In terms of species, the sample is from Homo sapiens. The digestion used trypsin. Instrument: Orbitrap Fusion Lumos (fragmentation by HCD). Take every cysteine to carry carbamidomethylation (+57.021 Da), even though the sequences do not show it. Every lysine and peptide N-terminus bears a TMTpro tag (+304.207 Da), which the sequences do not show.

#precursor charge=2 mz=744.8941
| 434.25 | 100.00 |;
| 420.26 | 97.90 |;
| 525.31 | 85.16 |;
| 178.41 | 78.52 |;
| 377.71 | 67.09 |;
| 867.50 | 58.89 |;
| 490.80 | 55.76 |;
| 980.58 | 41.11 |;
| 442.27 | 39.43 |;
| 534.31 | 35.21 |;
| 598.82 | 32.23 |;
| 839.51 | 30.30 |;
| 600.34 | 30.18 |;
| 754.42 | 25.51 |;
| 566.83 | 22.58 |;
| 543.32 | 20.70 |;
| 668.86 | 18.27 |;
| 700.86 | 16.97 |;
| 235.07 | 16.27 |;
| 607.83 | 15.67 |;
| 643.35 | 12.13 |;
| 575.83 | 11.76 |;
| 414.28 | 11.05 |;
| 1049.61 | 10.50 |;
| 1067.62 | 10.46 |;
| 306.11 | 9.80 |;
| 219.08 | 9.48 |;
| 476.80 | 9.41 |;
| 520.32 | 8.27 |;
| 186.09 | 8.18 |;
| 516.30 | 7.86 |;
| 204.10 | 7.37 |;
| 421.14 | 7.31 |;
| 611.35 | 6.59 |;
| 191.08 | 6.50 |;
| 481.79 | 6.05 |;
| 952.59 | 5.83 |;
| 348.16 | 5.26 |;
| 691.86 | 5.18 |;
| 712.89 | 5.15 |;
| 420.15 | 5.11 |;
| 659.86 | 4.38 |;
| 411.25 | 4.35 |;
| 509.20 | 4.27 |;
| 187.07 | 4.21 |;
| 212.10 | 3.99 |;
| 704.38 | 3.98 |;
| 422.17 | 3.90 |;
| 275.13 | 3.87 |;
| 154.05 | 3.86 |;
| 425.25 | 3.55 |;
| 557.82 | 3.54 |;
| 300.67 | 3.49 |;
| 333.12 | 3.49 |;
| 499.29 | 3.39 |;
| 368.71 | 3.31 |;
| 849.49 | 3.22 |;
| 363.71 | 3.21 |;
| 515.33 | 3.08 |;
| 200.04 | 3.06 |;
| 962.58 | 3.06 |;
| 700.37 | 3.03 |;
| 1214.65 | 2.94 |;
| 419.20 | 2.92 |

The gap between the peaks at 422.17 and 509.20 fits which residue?
Difference 87.03, in line with serine (S) (residue mass 87.03).

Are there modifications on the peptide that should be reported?
Yes - oxidation on M9.

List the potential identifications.
HTGPGILSM[Oxidation]ANA
Conf.: near certain

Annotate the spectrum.
m/z 434.25: b6^2+
m/z 525.31: b2-H2O
m/z 867.50: b6
m/z 490.80: b7^2+
m/z 980.58: b7
m/z 442.27: b1
m/z 534.31: b8^2+
m/z 598.82: b9-H2O^2+
m/z 839.51: a6
m/z 600.34: b3
m/z 754.42: b5
m/z 543.32: b2
m/z 235.07: internal SM[Oxidation]
m/z 607.83: b9^2+
m/z 643.35: b10^2+
m/z 414.28: a1
m/z 1049.61: b8-H2O
m/z 1067.62: b8
m/z 306.11: internal SM[Oxidation]A
m/z 219.08: internal M[Oxidation]A
m/z 186.09: y2-H2O
m/z 204.10: y2
m/z 191.08: internal M[Oxidation]A-CO
m/z 481.79: b7-H2O^2+
m/z 952.59: a7
m/z 348.16: internal LSM[Oxidation]
m/z 691.86: b11-NH3^2+
m/z 712.89: p-CH4SO^2+
m/z 420.15: internal SM[Oxidation]AN
m/z 509.20: y5
m/z 187.07: y2-NH3
m/z 212.10: internal GPG
m/z 422.17: y4
m/z 275.13: y3
m/z 425.25: b6-H2O^2+
m/z 333.12: internal M[Oxidation]AN
m/z 849.49: b6-H2O
m/z 515.33: a2
m/z 962.58: b7-H2O
m/z 700.37: b11^2+
m/z 1214.65: b9
m/z 419.20: internal LSM[Oxidation]A

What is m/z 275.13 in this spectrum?
m/z 275.13 is labelled y3, which refers to the last 3 residues (ANA), charge 1+.

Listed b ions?
b1, b2, b3, b5, b6, b7, b8, b9, b10 and b11.

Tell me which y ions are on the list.
y2, y3, y4 and y5.